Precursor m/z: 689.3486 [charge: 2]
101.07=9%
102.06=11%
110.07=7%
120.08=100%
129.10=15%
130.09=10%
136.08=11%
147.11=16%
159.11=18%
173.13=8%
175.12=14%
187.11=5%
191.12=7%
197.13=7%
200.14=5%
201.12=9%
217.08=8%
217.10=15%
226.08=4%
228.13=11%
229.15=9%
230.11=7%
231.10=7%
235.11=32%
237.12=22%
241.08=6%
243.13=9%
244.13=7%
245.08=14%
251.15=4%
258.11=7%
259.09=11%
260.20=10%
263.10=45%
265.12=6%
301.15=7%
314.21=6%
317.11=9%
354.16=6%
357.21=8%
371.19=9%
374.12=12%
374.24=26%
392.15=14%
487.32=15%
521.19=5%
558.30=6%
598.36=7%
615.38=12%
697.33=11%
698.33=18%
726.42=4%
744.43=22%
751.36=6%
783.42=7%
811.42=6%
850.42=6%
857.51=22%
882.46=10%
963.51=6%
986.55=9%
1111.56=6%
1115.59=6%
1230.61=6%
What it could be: {"FDEELEQINLK": "99%"}
Mods: none
Elemental formula: C61H96N14O22
Calculated monoisotopic mass: 1376.6824 Da
Precursor mass error: +0.2 ppm
Cleavages seen: 10 of 10
Neutral mass: 1376.683 Da
Order not fixed by the main ion series: none
Peak labels: imm(Q) 101.07 | imm(E) 102.06 | imm(F) 120.08 | y1-H2O 129.10 | y1-NH3 130.09 | y1 147.11 | IN-CO internal 200.14 | DE-CO internal 217.08 | IN internal 228.13 | EQ-CO internal 230.11 | EE-CO internal 231.10 | a2 235.11 | EE-H2O internal 241.08 | EL internal 243.13 | DE internal 245.08 | EQ internal 258.11 | EE internal 259.09 | y2 260.20 | b2 263.10 | y3-NH3 357.21 | LEQ internal 371.19 | DEE internal 374.12 | y3 374.24 | b3 392.15 | y4 487.32 | b4 521.19 | y9++ 558.30 | y5-NH3 598.36 | y5 615.38 | y6-H2O 726.42 | y6 744.43 | y7 857.51 | y8 986.55 | y9 1115.59 | y10 1230.61

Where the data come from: The sample was prepared from Drosophila melanogaster. The proteins were cleaved with trypsin. The mass spectrometer used was Q Exactive, with HCD as the fragmentation method.